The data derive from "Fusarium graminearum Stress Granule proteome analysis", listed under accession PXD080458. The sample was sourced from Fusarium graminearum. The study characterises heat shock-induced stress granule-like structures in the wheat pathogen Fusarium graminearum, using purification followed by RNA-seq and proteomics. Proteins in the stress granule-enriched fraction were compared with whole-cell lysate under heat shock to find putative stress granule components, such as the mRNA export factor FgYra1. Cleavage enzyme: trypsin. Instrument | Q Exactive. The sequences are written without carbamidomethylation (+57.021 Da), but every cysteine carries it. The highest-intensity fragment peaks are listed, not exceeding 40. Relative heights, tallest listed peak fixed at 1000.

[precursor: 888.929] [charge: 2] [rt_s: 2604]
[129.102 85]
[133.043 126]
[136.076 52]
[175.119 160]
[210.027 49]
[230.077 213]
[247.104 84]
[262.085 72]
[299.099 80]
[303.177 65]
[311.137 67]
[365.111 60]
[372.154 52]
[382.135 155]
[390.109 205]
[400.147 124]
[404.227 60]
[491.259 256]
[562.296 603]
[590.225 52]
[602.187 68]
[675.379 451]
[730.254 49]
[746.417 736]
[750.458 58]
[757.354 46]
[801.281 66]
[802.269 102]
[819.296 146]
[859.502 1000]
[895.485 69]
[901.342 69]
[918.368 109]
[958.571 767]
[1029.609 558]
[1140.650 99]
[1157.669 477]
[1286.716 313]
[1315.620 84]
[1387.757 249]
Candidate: DNCTEQAVIAIASTQR, secure
PTMs: only the fixed ones
Elemental formula: C71H121N23O28S
Bond coverage: 14 of 15
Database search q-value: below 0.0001
From protein: Tim44-like domain-containing protein (FUG_LOCUS251709, A0A2H3H7L6)
Species: Gibberella zeae
Neutral mass: 1775.843 Da
Residues the ladder does not order: D1-N2
Interpreted peaks: 133.043 (imm C(cam)), 175.119 (y1), 230.077 (b2), 262.085 (internal CT), 303.177 (y2), 390.109 (b3), 404.227 (y3), 491.259 (y4), 562.296 (y5), 602.187 (b5-H2O), 675.379 (y6), 730.254 (b6-H2O), 746.417 (y7), 801.281 (b7-H2O), 802.269 (b7-NH3), 819.296 (b7), 859.502 (y8), 901.342 (b8-NH3), 918.368 (b8), 958.571 (y9), 1029.609 (y10), 1140.650 (y11-NH3), 1157.669 (y11), 1286.716 (y12), 1387.757 (y13)